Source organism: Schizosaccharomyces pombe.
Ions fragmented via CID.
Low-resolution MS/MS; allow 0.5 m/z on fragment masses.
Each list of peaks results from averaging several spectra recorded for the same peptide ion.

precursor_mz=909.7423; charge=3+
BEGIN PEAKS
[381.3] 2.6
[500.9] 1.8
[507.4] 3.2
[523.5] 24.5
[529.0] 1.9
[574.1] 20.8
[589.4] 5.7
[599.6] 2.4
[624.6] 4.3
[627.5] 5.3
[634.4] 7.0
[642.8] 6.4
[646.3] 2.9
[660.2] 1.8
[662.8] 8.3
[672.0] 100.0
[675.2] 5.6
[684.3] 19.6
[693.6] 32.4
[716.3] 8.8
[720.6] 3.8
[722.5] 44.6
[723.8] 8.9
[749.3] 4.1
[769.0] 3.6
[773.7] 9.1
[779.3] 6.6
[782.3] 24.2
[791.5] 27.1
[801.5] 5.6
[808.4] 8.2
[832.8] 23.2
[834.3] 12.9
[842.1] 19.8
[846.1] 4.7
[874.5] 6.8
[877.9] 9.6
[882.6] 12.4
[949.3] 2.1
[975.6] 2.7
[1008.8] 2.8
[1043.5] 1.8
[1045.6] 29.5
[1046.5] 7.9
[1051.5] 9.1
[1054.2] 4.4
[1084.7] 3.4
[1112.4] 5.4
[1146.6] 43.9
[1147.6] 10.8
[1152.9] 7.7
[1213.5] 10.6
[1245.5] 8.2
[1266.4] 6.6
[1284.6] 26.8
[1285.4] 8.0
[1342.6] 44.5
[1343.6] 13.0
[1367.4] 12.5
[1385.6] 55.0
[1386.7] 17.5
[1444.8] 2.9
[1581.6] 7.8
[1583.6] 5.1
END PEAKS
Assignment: ATASEEAVHSETATPVTPM(ox)SSGFM(ox)EK (90%)
PTMs: oxidation on M19 and oxidation on M24; Theoretical neutral mass: 2726.2051 Da; Share of listed intensity explained: 74%; Cleavages seen: 11 of 25; Species: Schizosaccharomyces pombe
Marked peaks: y9²⁺ 523.5, y10²⁺ 574.1, b6 589.4, b13²⁺ 642.8, b7 660.2, y12²⁺ 672.0, b14-H2O²⁺ or y19-H2O³⁺ 684.3, b14²⁺ 693.6, y13²⁺ 722.5, b16-H2O²⁺ 782.3, b16²⁺ 791.5, y7 801.5, y15²⁺ 808.4, b17²⁺ 842.1, y9 1045.6, y9+i 1046.5, b11 1112.4, y10 1146.6, y10+i 1147.6, b23²⁺ 1152.9, b12 1213.5, y11 1245.5, b13 1284.6, b13+i 1285.4, y12 1342.6, y12+i 1343.6, b14 1385.6, b14+i 1386.7